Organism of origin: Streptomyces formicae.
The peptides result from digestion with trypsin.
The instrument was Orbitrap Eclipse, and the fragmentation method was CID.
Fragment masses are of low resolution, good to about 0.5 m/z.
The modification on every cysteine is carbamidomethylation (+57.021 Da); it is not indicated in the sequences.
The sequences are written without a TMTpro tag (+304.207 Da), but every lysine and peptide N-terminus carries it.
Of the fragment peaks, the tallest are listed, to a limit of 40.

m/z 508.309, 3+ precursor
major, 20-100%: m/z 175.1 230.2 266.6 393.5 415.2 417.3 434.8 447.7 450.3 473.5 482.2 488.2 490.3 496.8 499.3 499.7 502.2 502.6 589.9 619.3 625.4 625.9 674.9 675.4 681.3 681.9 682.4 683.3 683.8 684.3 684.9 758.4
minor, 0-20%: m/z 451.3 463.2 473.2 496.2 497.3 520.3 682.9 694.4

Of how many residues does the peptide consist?
11 amino acid residues.

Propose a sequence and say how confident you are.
{"ARPAEIVHAVR": "85%", "PRAAELLGHVR": "10%"}

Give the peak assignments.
{"y(1)+": 175.1, "b(2)++": 266.6, "b(5)++": 415.2, "y(8)++": 447.7, "y(4)+": 482.2, "y(9)++": 496.2, "p-H2O+++": 502.6, "b(8)++": 589.9, "b(9)++": 625.4, "b(10)++": 674.9, "y(6)+": 694.4}

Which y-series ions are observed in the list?
y1, y4, y6, y8 and y9.

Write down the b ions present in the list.
b2, b5, b8, b9 and b10.

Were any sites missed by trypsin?
No.

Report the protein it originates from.
Putative two-component system response regulator (KY5_0413, A0A291Q123), residues 108 to 118.